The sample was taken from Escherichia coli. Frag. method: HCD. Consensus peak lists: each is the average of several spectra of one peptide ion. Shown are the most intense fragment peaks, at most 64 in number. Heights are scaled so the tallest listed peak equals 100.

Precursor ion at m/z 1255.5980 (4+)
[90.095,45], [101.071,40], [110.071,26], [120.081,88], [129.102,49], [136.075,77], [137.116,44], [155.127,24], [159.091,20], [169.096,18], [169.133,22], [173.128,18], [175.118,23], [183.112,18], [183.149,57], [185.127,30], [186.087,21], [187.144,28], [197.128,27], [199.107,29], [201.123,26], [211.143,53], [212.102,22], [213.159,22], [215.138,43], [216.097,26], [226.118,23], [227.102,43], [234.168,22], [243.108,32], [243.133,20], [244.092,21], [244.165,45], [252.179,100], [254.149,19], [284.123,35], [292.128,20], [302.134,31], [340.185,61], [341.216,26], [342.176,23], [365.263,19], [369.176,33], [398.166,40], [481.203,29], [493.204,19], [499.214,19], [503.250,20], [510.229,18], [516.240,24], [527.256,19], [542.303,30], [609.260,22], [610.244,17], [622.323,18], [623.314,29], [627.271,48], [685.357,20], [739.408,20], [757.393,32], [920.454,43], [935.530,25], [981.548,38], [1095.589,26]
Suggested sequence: VKEVVDFC(+57.02)HRFDVSVEAELGQLGGQEDDVQVN(+0.98)EADALYTNPAQAR
How sure: low, 60%
Alternative assignments: none of these - low, 40%
Matched peaks:
y1 175.118
y5 542.303
y7 757.393
y8 920.454
y7-H2O 739.408
b2-NH3 211.143
b3-NH3 340.185
internal-GGQ 243.108
internal-DVS-H2O 284.123
internal-DVS 302.134
Q immonium 101.071
H immonium 110.071
F immonium 120.081
Y immonium 136.075